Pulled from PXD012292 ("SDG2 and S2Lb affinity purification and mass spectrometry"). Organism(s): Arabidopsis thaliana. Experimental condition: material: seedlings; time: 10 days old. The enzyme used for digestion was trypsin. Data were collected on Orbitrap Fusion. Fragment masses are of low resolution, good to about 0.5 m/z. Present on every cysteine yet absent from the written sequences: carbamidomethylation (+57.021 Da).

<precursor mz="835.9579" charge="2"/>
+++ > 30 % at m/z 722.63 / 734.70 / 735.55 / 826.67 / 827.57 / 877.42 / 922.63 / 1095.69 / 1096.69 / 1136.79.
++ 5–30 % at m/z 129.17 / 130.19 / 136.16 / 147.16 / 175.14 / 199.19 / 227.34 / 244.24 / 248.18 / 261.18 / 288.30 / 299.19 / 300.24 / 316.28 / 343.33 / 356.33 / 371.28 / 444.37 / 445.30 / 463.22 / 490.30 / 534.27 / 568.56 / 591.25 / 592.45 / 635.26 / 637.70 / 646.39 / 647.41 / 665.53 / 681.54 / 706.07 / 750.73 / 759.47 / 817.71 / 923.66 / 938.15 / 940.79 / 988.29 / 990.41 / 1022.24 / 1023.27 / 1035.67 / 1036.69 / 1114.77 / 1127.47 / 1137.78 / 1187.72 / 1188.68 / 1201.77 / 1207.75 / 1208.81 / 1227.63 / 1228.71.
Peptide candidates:
  SDPYATIYIRPVFK at M+1 (confidence 90%)
  LLDQSSVSHLFPVTK (confidence 5%)
The fragments do not clearly separate these candidates.
PTMs: none | Elemental formula: C80H120N18O21 | Calculated mass: 1668.8875 Da | Order not fixed by the main ion series: S1-D2, P11-F13
Peaks accounted for under the best match: {"129.17": "y1-H2O", "136.16": "Imm-Y", "147.16": "y1", "175.14": "a2", "300.24": "b3", "463.22": "b4", "490.30": "y4", "534.27": "b5", "635.26": "b6", "646.39": "y5", "734.70": "y12²⁺", "759.47": "y6", "826.67": "precursor-H2O²⁺", "922.63": "y7", "923.66": "y7+i", "1035.67": "y8", "1136.79": "y9", "1137.78": "y9+i", "1207.75": "y10", "1208.81": "y10+i"}